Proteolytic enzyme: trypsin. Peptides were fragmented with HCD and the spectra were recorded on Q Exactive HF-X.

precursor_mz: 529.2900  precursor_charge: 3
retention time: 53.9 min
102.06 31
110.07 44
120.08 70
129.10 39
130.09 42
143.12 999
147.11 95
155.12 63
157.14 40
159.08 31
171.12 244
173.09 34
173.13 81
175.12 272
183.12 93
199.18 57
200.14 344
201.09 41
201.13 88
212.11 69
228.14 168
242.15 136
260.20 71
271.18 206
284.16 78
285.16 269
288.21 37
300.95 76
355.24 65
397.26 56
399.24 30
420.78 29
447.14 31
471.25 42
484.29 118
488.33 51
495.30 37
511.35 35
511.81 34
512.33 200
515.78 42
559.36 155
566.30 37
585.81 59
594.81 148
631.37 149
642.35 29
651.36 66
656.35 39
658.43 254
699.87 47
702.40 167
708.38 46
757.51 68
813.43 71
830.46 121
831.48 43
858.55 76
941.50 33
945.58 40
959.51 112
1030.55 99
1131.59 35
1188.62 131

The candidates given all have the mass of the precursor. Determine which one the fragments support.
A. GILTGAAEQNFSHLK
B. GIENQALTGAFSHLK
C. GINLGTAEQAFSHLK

GINLGTAEQAFSHLK, listed as C.

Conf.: almost certain
Ions assigned:
102.06: immonium E
110.07: immonium H
120.08: immonium F
129.10: y1-H2O
130.09: y1-NH3
143.12: a2
147.11: y1
159.08: internal GT
171.12: b2
173.09: internal TA
200.14: internal IN-CO
201.09: internal AE
228.14: internal IN
260.20: y2
285.16: b3
397.26: y3
471.25: y8-H2O++
484.29: y4
515.78: y9++
566.30: y10++
585.81: y11-H2O++
594.81: y11++
631.37: y5
642.35: y12-H2O++
651.36: y12++
699.87: y13-NH3++
702.40: y6
708.38: y13++
813.43: y7-NH3
830.46: y7
941.50: y8-H2O
959.51: y8
1030.55: y9
1131.59: y10
1188.62: y11
Looks chimeric with: LSTVVASILR [z=2] - y1 175.12, b2 201.13, y2 288.21, y4 488.33, y5 559.36, y6 658.43, y7 757.51, y8 858.55, y9 945.58